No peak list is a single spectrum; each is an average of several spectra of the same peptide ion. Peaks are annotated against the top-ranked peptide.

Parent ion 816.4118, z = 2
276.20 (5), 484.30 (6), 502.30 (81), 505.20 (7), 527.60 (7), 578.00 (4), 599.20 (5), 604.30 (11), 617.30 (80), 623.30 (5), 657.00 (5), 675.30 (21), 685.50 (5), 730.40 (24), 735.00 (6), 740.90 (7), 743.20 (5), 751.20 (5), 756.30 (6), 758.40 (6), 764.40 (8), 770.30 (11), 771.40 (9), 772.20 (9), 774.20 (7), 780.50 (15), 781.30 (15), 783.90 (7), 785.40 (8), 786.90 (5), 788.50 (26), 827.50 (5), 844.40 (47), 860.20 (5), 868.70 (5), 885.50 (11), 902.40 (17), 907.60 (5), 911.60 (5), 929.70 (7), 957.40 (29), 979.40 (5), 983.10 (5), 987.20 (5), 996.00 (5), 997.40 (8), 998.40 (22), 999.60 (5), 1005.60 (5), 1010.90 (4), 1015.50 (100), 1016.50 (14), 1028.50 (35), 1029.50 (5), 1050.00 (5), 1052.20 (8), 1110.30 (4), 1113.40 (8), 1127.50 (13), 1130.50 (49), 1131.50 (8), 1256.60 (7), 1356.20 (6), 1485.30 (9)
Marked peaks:
ion	m/z
y2	276.20
y4	502.30
y5	617.30
y6	730.40
y7	844.40
y8	957.40
y9	1028.50
y10	1127.50
y11	1256.60
y12++	685.50
b4	505.20
b5	604.30
b6	675.30
b7	788.50
b8	902.40
b9	1015.50
b10	1130.50
y4-H2O	484.30
y5-H2O	599.20
b7-H2O	770.30
b8-NH3	885.50
b9-NH3	998.40
b9-NH3 isotope	999.60
b9 isotope	1016.50
y9 isotope	1029.50
b10 isotope	1131.50
Assignment: DFLEVALNIDPEEK
Match confidence: very strong
PTMs: none
Elemental formula: C73H114N16O26
Explained intensity: 72%
Bond coverage: 10 of 13
Protein: Probable asparagine synthetase [glutamine-hydrolyzing] (asn1, P78753)
Location: 415-428
Taxon: Schizosaccharomyces pombe

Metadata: Sample origin: Schizosaccharomyces pombe. Fragmentation | CID. Fragments were measured at unit resolution, so match them within 0.5 m/z.